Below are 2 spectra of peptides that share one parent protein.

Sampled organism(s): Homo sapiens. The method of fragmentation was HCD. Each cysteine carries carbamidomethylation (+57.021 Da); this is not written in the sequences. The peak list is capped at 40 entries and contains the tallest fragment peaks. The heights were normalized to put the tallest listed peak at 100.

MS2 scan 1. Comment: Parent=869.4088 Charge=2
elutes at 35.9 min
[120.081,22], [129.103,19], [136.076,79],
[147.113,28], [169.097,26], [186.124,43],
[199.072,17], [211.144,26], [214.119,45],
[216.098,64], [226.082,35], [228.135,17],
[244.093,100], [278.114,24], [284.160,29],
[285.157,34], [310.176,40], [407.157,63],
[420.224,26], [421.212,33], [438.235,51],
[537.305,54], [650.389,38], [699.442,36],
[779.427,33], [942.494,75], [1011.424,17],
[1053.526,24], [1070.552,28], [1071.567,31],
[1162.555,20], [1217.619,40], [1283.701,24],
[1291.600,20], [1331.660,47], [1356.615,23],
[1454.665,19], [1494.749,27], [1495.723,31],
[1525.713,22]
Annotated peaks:
147.11  y1
310.18  y2
438.24  y3
537.31  y4
650.39  y5
779.43  y6
942.49  y7
1070.55  y8
1217.62  y9
1331.66  y10
244.09  b2
407.16  b3
129.10  y1-H2O
420.22  y3-H2O
421.21  y3-NH3
1053.53  y8-NH3
226.08  b2-H2O
216.10  a2
228.14  internal VQ
278.11  internal YN
120.08  imm F
136.08  imm Y
Proposed peptide: NEYNFQYELVQYK
ID confidence: 0.99

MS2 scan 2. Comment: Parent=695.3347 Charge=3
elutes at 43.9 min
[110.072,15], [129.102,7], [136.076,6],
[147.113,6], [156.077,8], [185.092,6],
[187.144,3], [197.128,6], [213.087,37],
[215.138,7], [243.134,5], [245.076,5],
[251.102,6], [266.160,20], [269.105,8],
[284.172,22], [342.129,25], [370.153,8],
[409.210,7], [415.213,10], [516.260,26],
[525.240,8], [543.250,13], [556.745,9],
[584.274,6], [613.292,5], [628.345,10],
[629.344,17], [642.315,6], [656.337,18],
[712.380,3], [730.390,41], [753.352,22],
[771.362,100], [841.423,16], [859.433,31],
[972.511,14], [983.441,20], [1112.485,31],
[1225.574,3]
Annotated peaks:
147.11  y1
284.17  y2
415.21  y3
516.26  y4
629.34  y5
730.39  y6
859.43  y7
972.51  y8
543.25  b4
656.34  b5
771.36  b6
983.44  b8
1112.49  b9
556.75  b9++
1225.57  b10
613.29  b10++
129.10  y1-H2O
266.16  y2-H2O
712.38  y6-H2O
841.42  y7-H2O
525.24  b4-H2O
753.35  b6-H2O
628.35  a5
185.09  internal DP-CO
187.14  internal TI-CO
197.13  internal TI-H2O
213.09  internal DP
215.14  internal TI
243.13  internal EL
245.08  internal DE
269.11  internal MH
342.13  internal PDE
370.15  internal TMH
110.07  imm H
Proposed peptide: EREQLDPDELETITMHK
ID confidence: 0.99

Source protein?
UDP-glucose:glycoprotein glucosyltransferase 1 (UGGT1, Q9NYU2).